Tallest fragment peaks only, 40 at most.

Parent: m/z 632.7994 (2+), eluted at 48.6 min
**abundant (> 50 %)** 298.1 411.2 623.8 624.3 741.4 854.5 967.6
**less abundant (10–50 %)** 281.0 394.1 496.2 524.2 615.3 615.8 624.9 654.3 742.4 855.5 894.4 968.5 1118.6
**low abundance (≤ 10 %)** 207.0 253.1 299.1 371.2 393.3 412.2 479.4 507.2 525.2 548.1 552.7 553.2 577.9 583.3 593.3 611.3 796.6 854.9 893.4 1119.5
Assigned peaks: 298.1 b2, 371.2 y7^2+, 393.3 b3-H2O, 411.2 b3, 412.2 b3 M+1, 479.4 y4-NH3, 496.2 y4, 507.2 b4-NH3, 524.2 b4, 525.2 b4 M+1, 552.7 y10^2+, 593.3 b5-H2O, 611.3 b5, 623.8 prec-H2O^2+, 654.3 y6, 741.4 y7, 742.4 y7 M+1, 854.5 y8, 967.6 y9, 968.5 y9 M+1, 1118.6 b10, 1119.5 b10 M+1
Leading candidate: C[Carbamidomethyl]HLISASSFDK
Confidence: 0.99
Calculated mass: 1263.5918 Da
Error: -5.9 ppm
Explained intensity: 68%
Bond coverage: 7 of 10
Precursor neutral mass: 1263.584 Da
Residues the ladder does not order: A6-S7, S8-D10

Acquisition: Sample: Prymnesium parvum. Recorded for this sample: strain: 12B1; material: lyophilized cell pellet; extract: tryptic peptides (urea/SDS lysate). Proteolytic enzyme: trypsin. Instrument used: Orbitrap Fusion. Fragmentation used: CID. MS2 resolution: low (0.5 m/z tolerance).